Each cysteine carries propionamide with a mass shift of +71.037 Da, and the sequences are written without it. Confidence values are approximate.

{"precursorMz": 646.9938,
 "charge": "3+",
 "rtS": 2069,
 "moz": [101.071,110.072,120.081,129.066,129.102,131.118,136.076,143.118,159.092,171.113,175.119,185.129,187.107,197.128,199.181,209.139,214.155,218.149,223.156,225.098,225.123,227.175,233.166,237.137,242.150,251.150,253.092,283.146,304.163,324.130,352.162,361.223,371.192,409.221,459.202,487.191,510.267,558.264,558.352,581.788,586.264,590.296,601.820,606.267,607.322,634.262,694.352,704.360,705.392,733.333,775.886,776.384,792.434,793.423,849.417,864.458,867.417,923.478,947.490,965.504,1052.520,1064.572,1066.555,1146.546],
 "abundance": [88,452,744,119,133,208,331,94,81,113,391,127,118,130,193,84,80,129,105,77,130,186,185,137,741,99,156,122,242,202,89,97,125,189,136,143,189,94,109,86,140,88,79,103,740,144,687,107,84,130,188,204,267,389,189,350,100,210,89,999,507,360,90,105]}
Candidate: AGLFYADHVTAVSPTYAR, probability 99%
PTMs: none
Chemical formula: C89H131N23O26
Calculated mass: 1937.9636 Da
Intensity explained: 67%
Bond coverage: 12 of 17
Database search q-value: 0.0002
Neutral mass: 1937.960 Da
Order taken from the database: A1-G2, Y5-H8, Y16-A17
Peaks accounted for: a2 = 101.071, Imm-H = 110.072, Imm-F = 120.081, b2 = 129.066, Imm-Y = 136.076, int(GL-CO) = 143.118, int(GL) = 171.113, y1 = 175.119, int(VS) = 187.107, int(HV-CO) = 209.139, a3 = 214.155, int(DH-CO) = 225.098, int(HV) = 237.137, b3 = 242.150, int(DH) = 253.092, y5^2 = 304.163, int(ADH) = 324.130, int(DHV) = 352.162, y3 = 409.221, int(YADH) = 487.191, y4 = 510.267, y5-NH3 = 590.296, y5 = 607.322, y6 = 694.352, y14^2 = 775.886, y14^2 iso1 = 776.384, y7 = 793.423, y15^2 = 849.417, y8 = 864.458, y9-H2O = 947.490, y9 = 965.504, y10 = 1064.572

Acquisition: Peptides were generated by digestion with trypsin. Instrument used: Q Exactive.